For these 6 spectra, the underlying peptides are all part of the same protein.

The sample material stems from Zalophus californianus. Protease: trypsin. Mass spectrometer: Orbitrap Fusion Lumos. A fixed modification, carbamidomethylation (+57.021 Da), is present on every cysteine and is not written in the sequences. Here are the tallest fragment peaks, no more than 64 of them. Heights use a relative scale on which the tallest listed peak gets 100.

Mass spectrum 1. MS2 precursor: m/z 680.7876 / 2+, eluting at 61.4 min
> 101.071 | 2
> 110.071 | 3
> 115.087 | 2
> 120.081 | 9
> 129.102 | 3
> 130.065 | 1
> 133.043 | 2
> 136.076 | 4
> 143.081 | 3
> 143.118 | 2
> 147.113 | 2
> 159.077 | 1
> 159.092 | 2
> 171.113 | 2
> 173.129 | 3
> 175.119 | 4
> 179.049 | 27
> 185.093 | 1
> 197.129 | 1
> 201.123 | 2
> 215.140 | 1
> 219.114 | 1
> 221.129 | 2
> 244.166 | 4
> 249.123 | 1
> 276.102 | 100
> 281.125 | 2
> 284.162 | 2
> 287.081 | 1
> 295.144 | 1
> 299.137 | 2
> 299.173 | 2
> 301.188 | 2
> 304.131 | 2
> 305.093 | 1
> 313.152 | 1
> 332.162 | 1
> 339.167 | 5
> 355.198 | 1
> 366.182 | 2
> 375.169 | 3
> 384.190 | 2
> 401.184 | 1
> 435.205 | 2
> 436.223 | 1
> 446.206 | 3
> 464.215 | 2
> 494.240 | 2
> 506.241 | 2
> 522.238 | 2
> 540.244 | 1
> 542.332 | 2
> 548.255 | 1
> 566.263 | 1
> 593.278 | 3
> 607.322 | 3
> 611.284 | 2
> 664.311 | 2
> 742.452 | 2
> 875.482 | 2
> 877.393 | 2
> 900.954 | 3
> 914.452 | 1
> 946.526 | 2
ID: AASSFFAGSCVPC [99%]
Fragment ions:
> 101.071 | 2 (unknown)
> 110.071 | 3 (unknown)
> 115.087 | 2 (a2)
> 120.081 | 9 (immonium F)
> 129.102 | 3 (unknown)
> 130.065 | 1 (unknown)
> 133.043 | 2 (immonium C(cam))
> 136.076 | 4 (unknown)
> 143.081 | 3 (b2)
> 143.118 | 2 (unknown)
> 147.113 | 2 (unknown)
> 159.077 | 1 (AS internal)
> 159.092 | 2 (unknown)
> 171.113 | 2 (unknown)
> 173.129 | 3 (unknown)
> 175.119 | 4 (unknown)
> 179.049 | 27 (y1)
> 185.093 | 1 (unknown)
> 197.129 | 1 (VP internal)
> 201.123 | 2 (unknown)
> 215.140 | 1 (unknown)
> 219.114 | 1 (FA internal)
> 221.129 | 2 (unknown)
> 244.166 | 4 (unknown)
> 249.123 | 1 (unknown)
> 276.102 | 100 (y2)
> 281.125 | 2 (unknown)
> 284.162 | 2 (unknown)
> 287.081 | 1 (GSC-H2O internal)
> 295.144 | 1 (FF internal)
> 299.137 | 2 (b4-H2O)
> 299.173 | 2 (unknown)
> 301.188 | 2 (unknown)
> 304.131 | 2 (unknown)
> 305.093 | 1 (GSC internal)
> 313.152 | 1 (unknown)
> 332.162 | 1 (unknown)
> 339.167 | 5 (unknown)
> 355.198 | 1 (unknown)
> 366.182 | 2 (FFA internal)
> 375.169 | 3 (y3)
> 384.190 | 2 (unknown)
> 401.184 | 1 (unknown)
> 435.205 | 2 (unknown)
> 436.223 | 1 (a5)
> 446.206 | 3 (b5-H2O)
> 464.215 | 2 (b5)
> 494.240 | 2 (unknown)
> 506.241 | 2 (unknown)
> 522.238 | 2 (unknown)
> 540.244 | 1 (unknown)
> 542.332 | 2 (unknown)
> 548.255 | 1 (unknown)
> 566.263 | 1 (unknown)
> 593.278 | 3 (b6-H2O)
> 607.322 | 3 (unknown)
> 611.284 | 2 (b6)
> 664.311 | 2 (b7-H2O)
> 742.452 | 2 (unknown)
> 875.482 | 2 (unknown)
> 877.393 | 2 (unknown)
> 900.954 | 3 (unknown)
> 914.452 | 1 (unknown)
> 946.526 | 2 (unknown)

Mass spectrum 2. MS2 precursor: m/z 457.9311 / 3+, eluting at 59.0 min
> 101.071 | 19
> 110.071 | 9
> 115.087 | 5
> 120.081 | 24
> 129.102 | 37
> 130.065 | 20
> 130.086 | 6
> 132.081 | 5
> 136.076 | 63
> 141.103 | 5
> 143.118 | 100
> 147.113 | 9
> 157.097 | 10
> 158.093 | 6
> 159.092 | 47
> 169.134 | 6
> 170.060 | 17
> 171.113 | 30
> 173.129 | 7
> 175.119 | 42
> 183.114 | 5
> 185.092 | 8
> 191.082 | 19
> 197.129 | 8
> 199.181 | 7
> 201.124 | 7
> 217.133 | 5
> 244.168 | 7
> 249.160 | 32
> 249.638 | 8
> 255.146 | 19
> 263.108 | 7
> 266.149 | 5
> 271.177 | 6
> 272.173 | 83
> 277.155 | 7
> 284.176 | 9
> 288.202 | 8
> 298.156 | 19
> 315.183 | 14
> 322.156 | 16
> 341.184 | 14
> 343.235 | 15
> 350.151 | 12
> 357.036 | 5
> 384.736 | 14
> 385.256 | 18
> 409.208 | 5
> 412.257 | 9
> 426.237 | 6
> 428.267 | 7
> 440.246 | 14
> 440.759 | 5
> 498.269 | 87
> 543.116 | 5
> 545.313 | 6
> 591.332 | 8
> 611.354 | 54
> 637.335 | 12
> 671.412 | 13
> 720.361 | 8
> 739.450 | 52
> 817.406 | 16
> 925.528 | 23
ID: GLLYWKLPEPR [99%]
Fragment ions:
> 101.071 | 19 (unknown)
> 110.071 | 9 (unknown)
> 115.087 | 5 (unknown)
> 120.081 | 24 (unknown)
> 129.102 | 37 (unknown)
> 130.065 | 20 (unknown)
> 130.086 | 6 (unknown)
> 132.081 | 5 (unknown)
> 136.076 | 63 (immonium Y)
> 141.103 | 5 (unknown)
> 143.118 | 100 (a2)
> 147.113 | 9 (unknown)
> 157.097 | 10 (unknown)
> 158.093 | 6 (y1-NH3)
> 159.092 | 47 (immonium W)
> 169.134 | 6 (unknown)
> 170.060 | 17 (unknown)
> 171.113 | 30 (b2)
> 173.129 | 7 (unknown)
> 175.119 | 42 (y1)
> 183.114 | 5 (unknown)
> 185.092 | 8 (unknown)
> 191.082 | 19 (unknown)
> 197.129 | 8 (unknown)
> 199.181 | 7 (unknown)
> 201.124 | 7 (unknown)
> 217.133 | 5 (unknown)
> 244.168 | 7 (unknown)
> 249.160 | 32 (LY-CO internal)
> 249.638 | 8 (y4^2)
> 255.146 | 19 (y2-NH3)
> 263.108 | 7 (unknown)
> 266.149 | 5 (unknown)
> 271.177 | 6 (unknown)
> 272.173 | 83 (y2)
> 277.155 | 7 (LY internal)
> 284.176 | 9 (unknown)
> 288.202 | 8 (unknown)
> 298.156 | 19 (unknown)
> 315.183 | 14 (WK internal)
> 322.156 | 16 (YW-CO internal)
> 341.184 | 14 (unknown)
> 343.235 | 15 (unknown)
> 350.151 | 12 (YW internal)
> 357.036 | 5 (unknown)
> 384.736 | 14 (unknown)
> 385.256 | 18 (unknown)
> 409.208 | 5 (unknown)
> 412.257 | 9 (unknown)
> 426.237 | 6 (unknown)
> 428.267 | 7 (WKL internal)
> 440.246 | 14 (unknown)
> 440.759 | 5 (unknown)
> 498.269 | 87 (y4)
> 543.116 | 5 (unknown)
> 545.313 | 6 (unknown)
> 591.332 | 8 (LYWK internal)
> 611.354 | 54 (y5)
> 637.335 | 12 (unknown)
> 671.412 | 13 (unknown)
> 720.361 | 8 (unknown)
> 739.450 | 52 (y6)
> 817.406 | 16 (unknown)
> 925.528 | 23 (y7)

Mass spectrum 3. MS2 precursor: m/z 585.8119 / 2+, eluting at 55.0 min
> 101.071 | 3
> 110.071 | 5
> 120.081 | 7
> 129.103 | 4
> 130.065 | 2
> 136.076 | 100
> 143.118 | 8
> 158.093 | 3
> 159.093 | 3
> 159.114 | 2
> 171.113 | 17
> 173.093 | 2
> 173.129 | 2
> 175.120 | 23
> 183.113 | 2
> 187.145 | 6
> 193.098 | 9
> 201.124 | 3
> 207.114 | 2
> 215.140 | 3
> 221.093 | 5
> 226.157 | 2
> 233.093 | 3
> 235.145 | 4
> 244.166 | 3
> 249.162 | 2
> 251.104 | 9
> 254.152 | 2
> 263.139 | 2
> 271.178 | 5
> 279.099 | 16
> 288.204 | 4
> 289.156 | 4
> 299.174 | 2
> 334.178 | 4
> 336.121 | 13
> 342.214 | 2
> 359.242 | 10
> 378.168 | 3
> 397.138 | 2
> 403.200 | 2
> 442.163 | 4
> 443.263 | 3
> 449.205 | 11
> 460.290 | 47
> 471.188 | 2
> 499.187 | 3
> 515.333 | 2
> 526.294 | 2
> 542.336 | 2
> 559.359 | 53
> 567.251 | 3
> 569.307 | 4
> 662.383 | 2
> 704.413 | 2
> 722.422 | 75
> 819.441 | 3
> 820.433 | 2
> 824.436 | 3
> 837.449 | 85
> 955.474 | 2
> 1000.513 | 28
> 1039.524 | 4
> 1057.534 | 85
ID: LGYDYVTALR [99%]
Fragment ions:
> 101.071 | 3 (unknown)
> 110.071 | 5 (unknown)
> 120.081 | 7 (unknown)
> 129.103 | 4 (unknown)
> 130.065 | 2 (unknown)
> 136.076 | 100 (immonium Y)
> 143.118 | 8 (a2)
> 158.093 | 3 (y1-NH3)
> 159.093 | 3 (unknown)
> 159.114 | 2 (unknown)
> 171.113 | 17 (b2)
> 173.093 | 2 (TA internal)
> 173.129 | 2 (VT-CO internal)
> 175.120 | 23 (y1)
> 183.113 | 2 (VT-H2O internal)
> 187.145 | 6 (unknown)
> 193.098 | 9 (GY-CO internal)
> 201.124 | 3 (VT internal)
> 207.114 | 2 (unknown)
> 215.140 | 3 (unknown)
> 221.093 | 5 (GY internal)
> 226.157 | 2 (unknown)
> 233.093 | 3 (unknown)
> 235.145 | 4 (YV-CO internal)
> 244.166 | 3 (unknown)
> 249.162 | 2 (unknown)
> 251.104 | 9 (YD-CO internal)
> 254.152 | 2 (unknown)
> 263.139 | 2 (YV internal)
> 271.178 | 5 (y2-NH3)
> 279.099 | 16 (YD internal)
> 288.204 | 4 (y2)
> 289.156 | 4 (unknown)
> 299.174 | 2 (unknown)
> 334.178 | 4 (b3)
> 336.121 | 13 (GYD internal)
> 342.214 | 2 (y3-NH3)
> 359.242 | 10 (y3)
> 378.168 | 3 (DYV internal)
> 397.138 | 2 (unknown)
> 403.200 | 2 (unknown)
> 442.163 | 4 (YDY internal)
> 443.263 | 3 (y4-NH3)
> 449.205 | 11 (b4)
> 460.290 | 47 (y4)
> 471.188 | 2 (unknown)
> 499.187 | 3 (GYDY internal)
> 515.333 | 2 (unknown)
> 526.294 | 2 (unknown)
> 542.336 | 2 (y5-NH3)
> 559.359 | 53 (y5)
> 567.251 | 3 (unknown)
> 569.307 | 4 (unknown)
> 662.383 | 2 (unknown)
> 704.413 | 2 (y6-H2O)
> 722.422 | 75 (y6)
> 819.441 | 3 (y7-H2O)
> 820.433 | 2 (unknown)
> 824.436 | 3 (unknown)
> 837.449 | 85 (y7)
> 955.474 | 2 (unknown)
> 1000.513 | 28 (y8)
> 1039.524 | 4 (y9-H2O)
> 1057.534 | 85 (y9)

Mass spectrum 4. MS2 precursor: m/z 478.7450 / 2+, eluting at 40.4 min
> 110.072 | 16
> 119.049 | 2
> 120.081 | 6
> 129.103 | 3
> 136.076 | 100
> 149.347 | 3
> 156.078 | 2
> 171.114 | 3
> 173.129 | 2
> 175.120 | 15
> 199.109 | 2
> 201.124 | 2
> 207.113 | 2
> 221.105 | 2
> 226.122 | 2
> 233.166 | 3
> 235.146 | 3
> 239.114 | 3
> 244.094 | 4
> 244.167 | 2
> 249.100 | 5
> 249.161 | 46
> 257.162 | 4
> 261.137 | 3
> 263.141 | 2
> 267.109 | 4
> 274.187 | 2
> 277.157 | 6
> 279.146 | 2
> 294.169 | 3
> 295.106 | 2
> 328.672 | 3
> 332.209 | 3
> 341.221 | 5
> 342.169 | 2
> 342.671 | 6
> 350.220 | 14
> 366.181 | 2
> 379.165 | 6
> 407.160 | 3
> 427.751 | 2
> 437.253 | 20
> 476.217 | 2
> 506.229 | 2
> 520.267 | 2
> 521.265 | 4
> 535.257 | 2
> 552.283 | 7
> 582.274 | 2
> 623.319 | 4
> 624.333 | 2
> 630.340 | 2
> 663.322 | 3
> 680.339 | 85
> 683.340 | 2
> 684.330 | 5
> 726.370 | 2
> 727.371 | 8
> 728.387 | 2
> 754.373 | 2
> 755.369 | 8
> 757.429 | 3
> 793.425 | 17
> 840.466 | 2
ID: YLGADYVR [99%]
Fragment ions:
> 110.072 | 16 (unknown)
> 119.049 | 2 (unknown)
> 120.081 | 6 (unknown)
> 129.103 | 3 (unknown)
> 136.076 | 100 (immonium Y)
> 149.347 | 3 (unknown)
> 156.078 | 2 (unknown)
> 171.114 | 3 (LG internal)
> 173.129 | 2 (unknown)
> 175.120 | 15 (y1)
> 199.109 | 2 (unknown)
> 201.124 | 2 (unknown)
> 207.113 | 2 (unknown)
> 221.105 | 2 (unknown)
> 226.122 | 2 (unknown)
> 233.166 | 3 (unknown)
> 235.146 | 3 (YV-CO internal)
> 239.114 | 3 (unknown)
> 244.094 | 4 (GAD internal)
> 244.167 | 2 (unknown)
> 249.100 | 5 (unknown)
> 249.161 | 46 (a2)
> 257.162 | 4 (y2-NH3)
> 261.137 | 3 (unknown)
> 263.141 | 2 (YV internal)
> 267.109 | 4 (unknown)
> 274.187 | 2 (y2)
> 277.157 | 6 (b2)
> 279.146 | 2 (unknown)
> 294.169 | 3 (unknown)
> 295.106 | 2 (unknown)
> 328.672 | 3 (unknown)
> 332.209 | 3 (unknown)
> 341.221 | 5 (unknown)
> 342.169 | 2 (unknown)
> 342.671 | 6 (unknown)
> 350.220 | 14 (unknown)
> 366.181 | 2 (unknown)
> 379.165 | 6 (unknown)
> 407.160 | 3 (GADY internal)
> 427.751 | 2 (unknown)
> 437.253 | 20 (y3)
> 476.217 | 2 (unknown)
> 506.229 | 2 (unknown)
> 520.267 | 2 (unknown)
> 521.265 | 4 (unknown)
> 535.257 | 2 (y4-NH3)
> 552.283 | 7 (y4)
> 582.274 | 2 (unknown)
> 623.319 | 4 (y5)
> 624.333 | 2 (unknown)
> 630.340 | 2 (unknown)
> 663.322 | 3 (unknown)
> 680.339 | 85 (y6)
> 683.340 | 2 (unknown)
> 684.330 | 5 (unknown)
> 726.370 | 2 (unknown)
> 727.371 | 8 (unknown)
> 728.387 | 2 (unknown)
> 754.373 | 2 (unknown)
> 755.369 | 8 (unknown)
> 757.429 | 3 (unknown)
> 793.425 | 17 (y7)
> 840.466 | 2 (unknown)

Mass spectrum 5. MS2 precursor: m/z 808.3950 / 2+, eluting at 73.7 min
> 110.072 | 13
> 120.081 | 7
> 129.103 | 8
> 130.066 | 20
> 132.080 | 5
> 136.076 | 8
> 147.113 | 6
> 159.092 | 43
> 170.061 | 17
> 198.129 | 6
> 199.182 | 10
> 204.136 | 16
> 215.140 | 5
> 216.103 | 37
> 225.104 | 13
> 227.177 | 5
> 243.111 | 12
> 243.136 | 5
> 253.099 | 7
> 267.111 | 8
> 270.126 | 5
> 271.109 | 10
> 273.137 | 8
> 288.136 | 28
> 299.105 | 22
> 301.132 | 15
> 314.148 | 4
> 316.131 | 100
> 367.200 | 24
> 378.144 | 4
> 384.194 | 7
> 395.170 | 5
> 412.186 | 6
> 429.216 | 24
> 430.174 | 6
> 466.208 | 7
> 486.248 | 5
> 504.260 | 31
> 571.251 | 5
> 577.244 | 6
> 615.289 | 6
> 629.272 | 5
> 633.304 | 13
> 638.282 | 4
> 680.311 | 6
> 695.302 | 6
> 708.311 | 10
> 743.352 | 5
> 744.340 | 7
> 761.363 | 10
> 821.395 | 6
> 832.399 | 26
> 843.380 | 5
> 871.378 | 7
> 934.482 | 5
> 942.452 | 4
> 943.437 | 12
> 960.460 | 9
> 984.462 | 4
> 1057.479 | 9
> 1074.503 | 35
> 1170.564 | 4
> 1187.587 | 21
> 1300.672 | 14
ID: WELLNQAQEHYGK [99%]
Fragment ions:
> 110.072 | 13 (immonium H)
> 120.081 | 7 (unknown)
> 129.103 | 8 (y1-H2O)
> 130.066 | 20 (unknown)
> 132.080 | 5 (unknown)
> 136.076 | 8 (immonium Y)
> 147.113 | 6 (y1)
> 159.092 | 43 (immonium W)
> 170.061 | 17 (unknown)
> 198.129 | 6 (unknown)
> 199.182 | 10 (LL-CO internal)
> 204.136 | 16 (y2)
> 215.140 | 5 (EL-CO internal)
> 216.103 | 37 (unknown)
> 225.104 | 13 (unknown)
> 227.177 | 5 (LL internal)
> 243.111 | 12 (NQ internal)
> 243.136 | 5 (EL internal)
> 253.099 | 7 (unknown)
> 267.111 | 8 (EH internal)
> 270.126 | 5 (unknown)
> 271.109 | 10 (unknown)
> 273.137 | 8 (HY-CO internal)
> 288.136 | 28 (a2)
> 299.105 | 22 (unknown)
> 301.132 | 15 (HY internal)
> 314.148 | 4 (NQA internal)
> 316.131 | 100 (b2)
> 367.200 | 24 (y3)
> 378.144 | 4 (unknown)
> 384.194 | 7 (unknown)
> 395.170 | 5 (QEH internal)
> 412.186 | 6 (unknown)
> 429.216 | 24 (b3)
> 430.174 | 6 (EHY internal)
> 466.208 | 7 (AQEH internal)
> 486.248 | 5 (y4-H2O)
> 504.260 | 31 (y4)
> 571.251 | 5 (unknown)
> 577.244 | 6 (unknown)
> 615.289 | 6 (y5-H2O)
> 629.272 | 5 (unknown)
> 633.304 | 13 (y5)
> 638.282 | 4 (unknown)
> 680.311 | 6 (unknown)
> 695.302 | 6 (unknown)
> 708.311 | 10 (unknown)
> 743.352 | 5 (y6-H2O)
> 744.340 | 7 (y6-NH3)
> 761.363 | 10 (y6)
> 821.395 | 6 (unknown)
> 832.399 | 26 (y7)
> 843.380 | 5 (unknown)
> 871.378 | 7 (unknown)
> 934.482 | 5 (unknown)
> 942.452 | 4 (y8-H2O)
> 943.437 | 12 (y8-NH3)
> 960.460 | 9 (y8)
> 984.462 | 4 (unknown)
> 1057.479 | 9 (y9-NH3)
> 1074.503 | 35 (y9)
> 1170.564 | 4 (y10-NH3)
> 1187.587 | 21 (y10)
> 1300.672 | 14 (y11)

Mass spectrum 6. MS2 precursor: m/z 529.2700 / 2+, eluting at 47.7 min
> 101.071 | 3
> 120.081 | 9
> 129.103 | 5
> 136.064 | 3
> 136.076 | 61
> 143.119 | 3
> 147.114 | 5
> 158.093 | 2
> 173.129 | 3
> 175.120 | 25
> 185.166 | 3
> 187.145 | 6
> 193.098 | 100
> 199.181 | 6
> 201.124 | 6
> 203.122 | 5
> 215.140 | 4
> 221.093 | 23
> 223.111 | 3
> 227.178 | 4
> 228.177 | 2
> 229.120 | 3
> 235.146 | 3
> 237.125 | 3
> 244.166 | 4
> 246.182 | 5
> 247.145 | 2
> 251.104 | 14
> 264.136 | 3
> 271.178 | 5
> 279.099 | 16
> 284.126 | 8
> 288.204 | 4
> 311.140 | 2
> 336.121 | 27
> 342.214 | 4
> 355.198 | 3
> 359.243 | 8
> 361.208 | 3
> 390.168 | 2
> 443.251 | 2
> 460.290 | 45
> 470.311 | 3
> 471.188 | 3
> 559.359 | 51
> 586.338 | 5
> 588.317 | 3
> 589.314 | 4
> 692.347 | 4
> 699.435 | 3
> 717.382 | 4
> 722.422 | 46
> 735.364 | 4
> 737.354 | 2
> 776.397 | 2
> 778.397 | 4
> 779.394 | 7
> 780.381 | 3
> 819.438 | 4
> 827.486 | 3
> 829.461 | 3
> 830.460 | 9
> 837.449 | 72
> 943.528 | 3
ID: GYDYVTALR [99%]
Fragment ions:
> 101.071 | 3 (unknown)
> 120.081 | 9 (unknown)
> 129.103 | 5 (unknown)
> 136.064 | 3 (unknown)
> 136.076 | 61 (immonium Y)
> 143.119 | 3 (unknown)
> 147.114 | 5 (unknown)
> 158.093 | 2 (y1-NH3)
> 173.129 | 3 (VT-CO internal)
> 175.120 | 25 (y1)
> 185.166 | 3 (unknown)
> 187.145 | 6 (unknown)
> 193.098 | 100 (a2)
> 199.181 | 6 (unknown)
> 201.124 | 6 (VT internal)
> 203.122 | 5 (unknown)
> 215.140 | 4 (unknown)
> 221.093 | 23 (b2)
> 223.111 | 3 (unknown)
> 227.178 | 4 (unknown)
> 228.177 | 2 (unknown)
> 229.120 | 3 (unknown)
> 235.146 | 3 (unknown)
> 237.125 | 3 (unknown)
> 244.166 | 4 (unknown)
> 246.182 | 5 (unknown)
> 247.145 | 2 (unknown)
> 251.104 | 14 (YD-CO internal)
> 264.136 | 3 (unknown)
> 271.178 | 5 (y2-NH3)
> 279.099 | 16 (YD internal)
> 284.126 | 8 (unknown)
> 288.204 | 4 (y2)
> 311.140 | 2 (unknown)
> 336.121 | 27 (b3)
> 342.214 | 4 (y3-NH3)
> 355.198 | 3 (unknown)
> 359.243 | 8 (y3)
> 361.208 | 3 (unknown)
> 390.168 | 2 (unknown)
> 443.251 | 2 (unknown)
> 460.290 | 45 (y4)
> 470.311 | 3 (unknown)
> 471.188 | 3 (unknown)
> 559.359 | 51 (y5)
> 586.338 | 5 (unknown)
> 588.317 | 3 (unknown)
> 589.314 | 4 (unknown)
> 692.347 | 4 (unknown)
> 699.435 | 3 (unknown)
> 717.382 | 4 (unknown)
> 722.422 | 46 (y6)
> 735.364 | 4 (unknown)
> 737.354 | 2 (unknown)
> 776.397 | 2 (unknown)
> 778.397 | 4 (unknown)
> 779.394 | 7 (unknown)
> 780.381 | 3 (unknown)
> 819.438 | 4 (y7-H2O)
> 827.486 | 3 (unknown)
> 829.461 | 3 (unknown)
> 830.460 | 9 (unknown)
> 837.449 | 72 (y7)
> 943.528 | 3 (unknown)

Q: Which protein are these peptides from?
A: Serotransferrin (LOC113916747, A0A6J2CBT6).

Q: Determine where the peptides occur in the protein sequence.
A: GLLYWKLPEPR (152-162), AASSFFAGSCVPC (168-180), WELLNQAQEHYGK (289-301), LGYDYVTALR (340-349), GYDYVTALR (341-349), YLGADYVR (680-687).

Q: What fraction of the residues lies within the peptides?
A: 55 of 1006 amino acid residues (5%).